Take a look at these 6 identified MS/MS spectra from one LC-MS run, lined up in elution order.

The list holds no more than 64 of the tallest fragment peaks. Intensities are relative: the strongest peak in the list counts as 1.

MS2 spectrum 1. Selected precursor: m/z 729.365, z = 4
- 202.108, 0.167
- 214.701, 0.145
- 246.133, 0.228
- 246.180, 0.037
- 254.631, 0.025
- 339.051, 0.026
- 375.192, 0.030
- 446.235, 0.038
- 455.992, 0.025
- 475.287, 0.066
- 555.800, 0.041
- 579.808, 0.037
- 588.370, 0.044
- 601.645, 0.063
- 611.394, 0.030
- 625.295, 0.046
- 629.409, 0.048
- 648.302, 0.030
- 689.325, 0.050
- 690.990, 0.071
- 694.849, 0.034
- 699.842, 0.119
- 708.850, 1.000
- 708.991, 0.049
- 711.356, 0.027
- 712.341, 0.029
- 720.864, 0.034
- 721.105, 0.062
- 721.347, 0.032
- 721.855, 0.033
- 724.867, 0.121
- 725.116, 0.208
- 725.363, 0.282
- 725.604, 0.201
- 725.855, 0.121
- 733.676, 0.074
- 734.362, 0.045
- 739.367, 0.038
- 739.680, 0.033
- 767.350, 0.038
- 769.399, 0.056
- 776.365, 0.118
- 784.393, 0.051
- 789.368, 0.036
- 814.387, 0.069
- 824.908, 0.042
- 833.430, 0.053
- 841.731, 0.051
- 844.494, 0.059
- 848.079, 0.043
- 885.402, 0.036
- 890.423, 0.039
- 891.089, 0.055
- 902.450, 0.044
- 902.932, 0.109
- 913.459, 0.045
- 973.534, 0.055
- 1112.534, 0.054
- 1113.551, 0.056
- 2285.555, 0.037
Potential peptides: {"QRQELEEQAHQAQLDHEQQITQVK": 0.90}
Protein: Uncharacterized protein YGR130C (YGR130C, P53278); Protein positions: 690-713; Precursor neutral mass: 2913.431 Da
Peaks accounted for:
246.180 y2
475.287 y4
555.800 y9 2+
588.370 y5
601.645 y15 3+
625.295 b10 2+
689.325 b11 2+
690.990 b17 3+
724.867 parent-H2O 4+
725.116 parent-NH3 4+
725.363 y12-NH3 2+
733.676 b18 3+
769.399 y13 2+
776.365 b19 3+
784.393 b6
824.908 y14-NH3 2+
833.430 y14 2+
844.494 y7
890.423 b22 3+
902.932 b15 2+
973.534 y8
1112.534 b9

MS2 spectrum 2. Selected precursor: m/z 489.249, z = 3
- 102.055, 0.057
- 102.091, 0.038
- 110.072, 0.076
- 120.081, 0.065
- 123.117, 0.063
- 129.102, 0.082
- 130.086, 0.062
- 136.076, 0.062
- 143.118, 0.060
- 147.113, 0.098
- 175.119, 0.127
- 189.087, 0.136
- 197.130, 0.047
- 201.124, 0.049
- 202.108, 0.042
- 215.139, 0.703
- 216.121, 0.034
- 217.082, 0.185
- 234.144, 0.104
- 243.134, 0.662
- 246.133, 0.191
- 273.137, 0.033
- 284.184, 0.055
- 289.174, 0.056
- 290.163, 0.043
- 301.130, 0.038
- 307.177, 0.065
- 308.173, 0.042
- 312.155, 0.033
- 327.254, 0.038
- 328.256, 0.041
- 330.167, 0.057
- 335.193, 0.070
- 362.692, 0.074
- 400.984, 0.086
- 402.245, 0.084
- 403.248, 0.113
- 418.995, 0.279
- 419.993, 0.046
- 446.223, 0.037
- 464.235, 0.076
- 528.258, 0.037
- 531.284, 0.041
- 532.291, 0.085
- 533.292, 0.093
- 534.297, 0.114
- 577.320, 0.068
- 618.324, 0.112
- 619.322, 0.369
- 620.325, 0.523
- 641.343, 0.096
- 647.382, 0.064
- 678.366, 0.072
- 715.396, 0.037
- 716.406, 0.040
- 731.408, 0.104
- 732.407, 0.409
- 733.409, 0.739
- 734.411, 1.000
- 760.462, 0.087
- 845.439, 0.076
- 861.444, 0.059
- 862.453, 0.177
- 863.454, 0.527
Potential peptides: {"GIHYGLM(+15.99)TLETSK": 0.90}
Protein: Protein RED1 (RED1, P14291); Protein positions: 26-38; Precursor neutral mass: 1464.725 Da
Peaks accounted for:
102.055 imm E
110.072 imm H
129.102 y1-H2O
130.086 y1-NH3
136.076 imm Y
143.118 a2
147.113 y1
234.144 y2
290.163 b3-H2O
308.173 b3
335.193 y3
446.223 y4-H2O
464.235 y4
528.258 b5
577.320 y5
641.343 b6
678.366 y6

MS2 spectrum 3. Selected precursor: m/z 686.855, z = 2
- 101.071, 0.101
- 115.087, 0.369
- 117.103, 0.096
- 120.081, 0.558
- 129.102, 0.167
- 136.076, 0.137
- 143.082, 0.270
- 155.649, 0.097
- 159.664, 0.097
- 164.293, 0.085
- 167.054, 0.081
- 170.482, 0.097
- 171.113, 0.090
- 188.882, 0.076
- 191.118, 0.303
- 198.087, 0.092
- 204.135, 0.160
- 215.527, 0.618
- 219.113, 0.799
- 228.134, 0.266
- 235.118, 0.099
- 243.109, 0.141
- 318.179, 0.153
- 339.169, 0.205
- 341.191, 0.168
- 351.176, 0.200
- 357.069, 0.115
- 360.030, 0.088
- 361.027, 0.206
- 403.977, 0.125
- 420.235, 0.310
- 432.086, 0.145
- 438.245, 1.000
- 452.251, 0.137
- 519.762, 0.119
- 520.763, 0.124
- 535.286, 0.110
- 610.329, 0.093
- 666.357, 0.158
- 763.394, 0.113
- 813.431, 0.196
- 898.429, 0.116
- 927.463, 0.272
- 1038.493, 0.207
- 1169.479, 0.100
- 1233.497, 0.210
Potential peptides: {"FAVQNFEVPHGK": 0.99}
Protein: Peroxisomal hydratase-dehydrogenase-epimerase (FOX2, Q02207); Protein positions: 769-780; Precursor neutral mass: 1371.695 Da
Peaks accounted for:
101.071 imm Q
120.081 imm F
129.102 y1-H2O
171.113 int(AV)
191.118 a2
204.135 y2
219.113 b2
228.134 int(VQ)
235.118 int(PH)
243.109 int(QN)
318.179 b3
341.191 y3
420.235 y4-H2O
438.245 y4
519.762 y9-NH3 2+
666.357 y6
813.431 y7
927.463 y8
1038.493 y9-NH3

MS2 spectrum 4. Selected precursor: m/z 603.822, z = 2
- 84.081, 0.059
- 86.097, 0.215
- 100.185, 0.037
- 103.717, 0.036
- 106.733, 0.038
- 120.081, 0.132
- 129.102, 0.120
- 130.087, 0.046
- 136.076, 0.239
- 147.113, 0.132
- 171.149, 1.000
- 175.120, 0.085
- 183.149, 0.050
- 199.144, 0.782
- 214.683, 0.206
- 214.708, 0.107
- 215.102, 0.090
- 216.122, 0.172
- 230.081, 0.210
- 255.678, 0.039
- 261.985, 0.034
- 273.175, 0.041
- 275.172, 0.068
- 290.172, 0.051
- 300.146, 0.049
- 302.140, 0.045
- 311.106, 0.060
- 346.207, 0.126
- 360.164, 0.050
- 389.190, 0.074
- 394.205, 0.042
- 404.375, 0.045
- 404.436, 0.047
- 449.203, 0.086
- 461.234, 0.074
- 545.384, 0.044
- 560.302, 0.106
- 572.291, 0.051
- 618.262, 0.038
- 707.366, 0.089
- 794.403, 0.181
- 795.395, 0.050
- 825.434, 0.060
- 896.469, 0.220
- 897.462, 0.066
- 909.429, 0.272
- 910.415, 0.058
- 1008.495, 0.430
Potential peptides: {"VVVDSFVDAQK": 0.99}
Protein: DNA replication licensing factor MCM2 (MCM2, P29469); Protein positions: 840-850; Precursor neutral mass: 1205.629 Da
Peaks accounted for:
84.081 imm K-NH3
120.081 imm F
129.102 y1-H2O
130.087 y1-NH3
147.113 y1
171.149 a2
199.144 b2
215.102 int(VD)
275.172 y2
346.207 y3
389.190 y7-NH3 2+
449.203 int(VDSF)
461.234 y4
560.302 y5
707.366 y6
794.403 y7
909.429 y8
1008.495 y9

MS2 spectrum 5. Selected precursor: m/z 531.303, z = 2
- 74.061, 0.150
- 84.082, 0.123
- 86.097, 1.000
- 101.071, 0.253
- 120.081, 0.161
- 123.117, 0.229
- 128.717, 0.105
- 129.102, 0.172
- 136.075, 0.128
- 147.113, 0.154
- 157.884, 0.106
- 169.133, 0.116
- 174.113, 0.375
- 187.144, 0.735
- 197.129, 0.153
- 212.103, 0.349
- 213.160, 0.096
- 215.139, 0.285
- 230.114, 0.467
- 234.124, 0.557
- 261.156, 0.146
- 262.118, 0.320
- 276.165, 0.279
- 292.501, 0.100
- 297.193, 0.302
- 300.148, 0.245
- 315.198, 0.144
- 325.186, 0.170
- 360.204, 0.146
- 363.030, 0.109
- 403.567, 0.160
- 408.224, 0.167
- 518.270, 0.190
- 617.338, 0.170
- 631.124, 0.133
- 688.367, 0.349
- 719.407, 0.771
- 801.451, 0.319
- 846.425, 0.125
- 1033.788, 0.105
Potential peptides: {"GATIPLTFNK": 0.98}
Protein: Aldehyde dehydrogenase [NAD(P)+] 1 (ALD2, P47771); Protein positions: 141-150; Precursor neutral mass: 1060.591 Da
Peaks accounted for:
74.061 imm T
84.082 imm K-NH3
86.097 imm L/I
101.071 a2
120.081 imm F
129.102 y1-H2O
147.113 y1
187.144 int(TI-CO)
197.129 int(TI-H2O)
212.103 b3-H2O
215.139 int(TI)
230.114 b3
234.124 int(FN-CO)
261.156 y2
262.118 int(FN)
325.186 b4-H2O
360.204 y6 2+
408.224 y3
719.407 y6
801.451 b8

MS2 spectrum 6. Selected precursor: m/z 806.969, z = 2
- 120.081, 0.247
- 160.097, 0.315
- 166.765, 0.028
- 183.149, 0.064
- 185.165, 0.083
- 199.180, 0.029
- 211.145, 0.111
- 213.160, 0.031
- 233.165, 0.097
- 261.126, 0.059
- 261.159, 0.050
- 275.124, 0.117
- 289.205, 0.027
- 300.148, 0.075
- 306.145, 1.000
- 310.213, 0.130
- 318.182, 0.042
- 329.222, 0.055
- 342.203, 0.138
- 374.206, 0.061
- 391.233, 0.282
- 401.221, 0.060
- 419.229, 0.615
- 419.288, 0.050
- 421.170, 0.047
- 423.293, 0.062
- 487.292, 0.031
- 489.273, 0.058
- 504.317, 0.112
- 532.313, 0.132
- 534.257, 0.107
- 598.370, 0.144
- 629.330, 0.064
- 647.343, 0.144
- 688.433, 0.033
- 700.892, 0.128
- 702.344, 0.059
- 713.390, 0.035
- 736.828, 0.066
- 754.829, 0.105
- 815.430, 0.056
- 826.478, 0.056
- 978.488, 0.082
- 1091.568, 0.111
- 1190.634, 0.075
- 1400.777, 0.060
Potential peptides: {"IVPLVLYLTHESTK": 0.99}
Protein: Peroxisomal hydratase-dehydrogenase-epimerase (FOX2, Q02207); Protein positions: 219-232; Precursor neutral mass: 1611.923 Da
Peaks accounted for:
185.165 a2
213.160 b2
310.213 b3
423.293 b4
700.892 y12 2+
702.344 y6
815.430 y7
978.488 y8
1091.568 y9
1190.634 y10
1400.777 y12

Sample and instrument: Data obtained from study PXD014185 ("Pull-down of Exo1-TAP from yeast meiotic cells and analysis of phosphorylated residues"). organism=Saccharomyces cerevisiae. Study of how the Cdc5 kinase phosphorylates the nuclease Exo1 during meiotic recombination in budding yeast. TAP-tagged Exo1 was pulled down from synchronous ndt80-deleted meiotic cells after induction of CDC5, and the gel band was analysed to map phosphorylated residues. The sample: strain: VBD2070; material: meiotic cells; genotype: ndt80 deletion, Exo1-TAP, inducible CDC5; treatment: CDC5 induction; time: 8 h 15 min in meiosis (1 h 15 min after CDC5 induction); medium: sporulation medium; extract: Exo1-TAP pull-down, excised gel band. The protease here was trypsin. Fragmentation by HCD; spectra measured on Q Exactive HF-X.